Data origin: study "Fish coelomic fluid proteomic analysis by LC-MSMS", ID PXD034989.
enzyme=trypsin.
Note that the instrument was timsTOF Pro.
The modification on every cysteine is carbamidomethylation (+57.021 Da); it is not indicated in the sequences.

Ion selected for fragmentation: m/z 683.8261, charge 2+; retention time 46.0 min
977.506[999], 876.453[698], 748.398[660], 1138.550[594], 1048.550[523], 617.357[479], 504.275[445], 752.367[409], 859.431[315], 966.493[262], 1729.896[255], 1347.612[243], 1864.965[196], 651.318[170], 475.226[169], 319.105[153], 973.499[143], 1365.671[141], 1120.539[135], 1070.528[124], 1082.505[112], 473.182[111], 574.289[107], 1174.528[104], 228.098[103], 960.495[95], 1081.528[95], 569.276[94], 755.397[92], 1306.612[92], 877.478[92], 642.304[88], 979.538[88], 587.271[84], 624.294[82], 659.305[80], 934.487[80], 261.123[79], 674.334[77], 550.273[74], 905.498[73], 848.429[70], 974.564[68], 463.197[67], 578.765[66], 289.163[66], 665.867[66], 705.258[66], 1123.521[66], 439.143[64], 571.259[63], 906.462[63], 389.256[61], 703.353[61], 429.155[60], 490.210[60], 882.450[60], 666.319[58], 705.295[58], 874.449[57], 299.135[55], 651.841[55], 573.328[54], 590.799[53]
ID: TGCATQMIDLTR [possible, 50%] / TGCATQMLDLTR [possible, 50%]
Ion assignments, taking the likeliest candidate:
319.105 b3
389.256 y3
473.182 b5-H2O
504.275 y4
617.357 y5
624.294 y11-H2O++
748.398 y6
859.431 y7-NH3
876.453 y7
960.495 y8-NH3
977.506 y8
1048.550 y9
1174.528 b11-H2O